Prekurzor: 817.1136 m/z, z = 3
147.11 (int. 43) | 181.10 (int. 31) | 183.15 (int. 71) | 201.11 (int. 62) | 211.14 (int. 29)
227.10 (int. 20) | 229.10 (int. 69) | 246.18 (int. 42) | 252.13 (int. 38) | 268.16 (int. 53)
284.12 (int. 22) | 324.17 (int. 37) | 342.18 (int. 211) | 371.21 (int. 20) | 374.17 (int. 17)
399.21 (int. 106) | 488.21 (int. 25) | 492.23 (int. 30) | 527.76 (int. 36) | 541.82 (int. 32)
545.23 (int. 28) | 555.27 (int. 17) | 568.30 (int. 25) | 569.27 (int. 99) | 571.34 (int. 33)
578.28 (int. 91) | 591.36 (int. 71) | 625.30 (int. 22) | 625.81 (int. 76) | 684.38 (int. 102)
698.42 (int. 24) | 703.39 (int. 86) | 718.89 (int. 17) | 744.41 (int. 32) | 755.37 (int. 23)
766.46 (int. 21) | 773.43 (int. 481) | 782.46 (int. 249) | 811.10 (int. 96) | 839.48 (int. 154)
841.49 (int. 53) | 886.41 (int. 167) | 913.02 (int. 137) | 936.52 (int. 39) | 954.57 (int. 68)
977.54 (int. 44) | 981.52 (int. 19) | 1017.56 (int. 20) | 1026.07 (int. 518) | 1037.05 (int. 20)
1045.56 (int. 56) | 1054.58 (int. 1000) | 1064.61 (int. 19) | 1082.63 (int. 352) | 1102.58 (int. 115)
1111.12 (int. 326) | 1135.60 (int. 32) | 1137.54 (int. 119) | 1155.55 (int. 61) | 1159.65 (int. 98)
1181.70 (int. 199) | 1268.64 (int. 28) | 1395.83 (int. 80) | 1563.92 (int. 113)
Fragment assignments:
147.11 → y1
246.18 → y2
571.34 → y5
841.49 → y7
954.57 → y8
1082.63 → y10
541.82 → y10²⁺
1181.70 → y11
591.36 → y11²⁺
1395.83 → y13
698.42 → y13²⁺
1563.92 → y15
782.46 → y15²⁺
839.48 → y16²⁺
913.02 → y17²⁺
977.54 → y18²⁺
1026.07 → y19²⁺
1054.58 → y20²⁺
703.39 → y20³⁺
1111.12 → y21²⁺
1159.65 → y22²⁺
773.43 → y22³⁺
229.10 → b2
342.18 → b3
399.21 → b4
625.30 → b6
886.41 → b8
1155.55 → b11
1268.64 → b12
1102.58 → b21²⁺
1017.56 → y19-NH3²⁺
1045.56 → y20-H2O²⁺
324.17 → b3-H2O
1137.54 → b11-H2O
201.11 → a2
371.21 → a4
811.10 → p-H2O³⁺
183.15 → int. PI-CO
211.14 → int. PI
227.10 → int. PE
268.16 → int. PIG
284.12 → int. GPE
374.17 → int. PEF
488.21 → int. PEFN
Suggested sequence: MPIGPEFNPATIVGALNRPEVVK
Chance of being right: 0.99
Mods: none
Chemical formula: C111H181N29O31S
Monoisotopic mass: 2448.3199 Da
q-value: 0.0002
Measured neutral mass: 2448.319 Da
Residues whose order the peaks leave open: P9-A10, G14-A15, N17-R18, P19-V21

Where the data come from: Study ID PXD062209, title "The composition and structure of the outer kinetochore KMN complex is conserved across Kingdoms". The sample derives from Arabidopsis thaliana. Recorded for this sample: material: cell suspension culture; extract: GSrhino affinity purification, on-bead digest. The protein sample was treated with trypsin for digestion. Source instrument: Q Exactive.